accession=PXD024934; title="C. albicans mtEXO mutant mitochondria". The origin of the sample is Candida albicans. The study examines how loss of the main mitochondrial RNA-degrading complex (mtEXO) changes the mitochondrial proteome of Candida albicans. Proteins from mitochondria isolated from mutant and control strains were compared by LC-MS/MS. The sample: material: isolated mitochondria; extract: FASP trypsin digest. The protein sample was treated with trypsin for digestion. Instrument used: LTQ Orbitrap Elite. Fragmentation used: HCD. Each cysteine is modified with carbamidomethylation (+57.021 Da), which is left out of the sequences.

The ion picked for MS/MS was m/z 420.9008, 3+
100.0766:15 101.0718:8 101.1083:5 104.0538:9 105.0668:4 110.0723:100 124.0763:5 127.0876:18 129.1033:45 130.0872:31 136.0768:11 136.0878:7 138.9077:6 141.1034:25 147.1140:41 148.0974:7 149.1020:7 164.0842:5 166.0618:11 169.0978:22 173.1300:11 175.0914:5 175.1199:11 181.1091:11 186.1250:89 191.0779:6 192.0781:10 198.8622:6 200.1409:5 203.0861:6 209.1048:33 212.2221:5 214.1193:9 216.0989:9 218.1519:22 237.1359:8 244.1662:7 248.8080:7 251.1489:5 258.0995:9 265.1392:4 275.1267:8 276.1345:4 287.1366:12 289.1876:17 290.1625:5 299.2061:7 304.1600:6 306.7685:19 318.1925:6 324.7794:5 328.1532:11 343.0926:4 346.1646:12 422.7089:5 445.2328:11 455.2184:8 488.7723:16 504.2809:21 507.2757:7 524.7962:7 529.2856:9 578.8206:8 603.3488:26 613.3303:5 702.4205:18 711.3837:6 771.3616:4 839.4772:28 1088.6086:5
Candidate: NVAHHVVSQAAK
Certainty: 0.99
Formula: C54H89N19O16 | Error: +5.6 ppm | Explained intensity: 61% | From protein: Meiotic recombination directing protein (MSC7, A0A1D8PHY1) | Residues: 303-314 | Species: Candida albicans
Peak annotations:
- imm. H, 110.07
- a2, 186.13
- y1-H2O, 129.10
- y1, 147.11
- AH internal, 209.10
- y1-NH3, 130.09
- y8, 839.48
- y6, 603.35
- y2, 218.15
- y5, 504.28
- y7, 702.42
- y3, 289.19
- y9++, 488.77
- SQA internal, 287.14
- AHH internal, 346.16
- VAHH internal, 445.23
- AH-CO internal, 181.11
- SQ internal, 216.10
- b2, 214.12
- HH internal, 275.13
- HV internal, 237.14
- imm. Q, 101.07
- imm. K, 101.11
- y2-H2O, 200.14